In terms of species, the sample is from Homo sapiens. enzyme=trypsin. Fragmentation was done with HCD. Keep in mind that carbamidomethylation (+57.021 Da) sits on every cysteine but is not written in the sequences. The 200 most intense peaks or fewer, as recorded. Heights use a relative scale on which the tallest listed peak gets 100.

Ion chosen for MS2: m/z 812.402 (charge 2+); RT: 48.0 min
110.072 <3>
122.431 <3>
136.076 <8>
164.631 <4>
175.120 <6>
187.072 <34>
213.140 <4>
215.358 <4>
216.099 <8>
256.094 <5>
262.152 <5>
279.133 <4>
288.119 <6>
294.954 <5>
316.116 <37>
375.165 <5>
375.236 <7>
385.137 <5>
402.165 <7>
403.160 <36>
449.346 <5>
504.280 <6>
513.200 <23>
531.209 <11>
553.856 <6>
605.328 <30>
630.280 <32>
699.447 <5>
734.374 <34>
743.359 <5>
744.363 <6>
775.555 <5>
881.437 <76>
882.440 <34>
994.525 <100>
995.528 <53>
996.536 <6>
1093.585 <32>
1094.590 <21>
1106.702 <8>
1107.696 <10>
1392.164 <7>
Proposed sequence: (+42.01)-SGESQVLFETEISR
Certainty: 99%
Next best: none close
Modifications: acetylation on the N-terminus | Chemical formula: C69H110N18O27 | Theoretical neutral mass: 1622.7788 Da | Matched intensity: 81% | Protein's organism: Homo sapiens | Measured neutral mass: 1622.789 Da
Marked peaks:
994.525 y8
881.437 y7
995.528 y8+i
316.116 b3
882.440 y7+i
187.072 b2
734.374 y6
630.280 b6
1093.585 y9
605.328 y5
513.200 b5-H2O
1094.590 y9+i
531.209 b5
216.099 internal SQ
402.165 internal GESQ
375.236 y3
175.120 y1
504.280 y4
288.119 a3
996.536 y8+2i
385.137 b4-H2O
743.359 b7
262.152 y2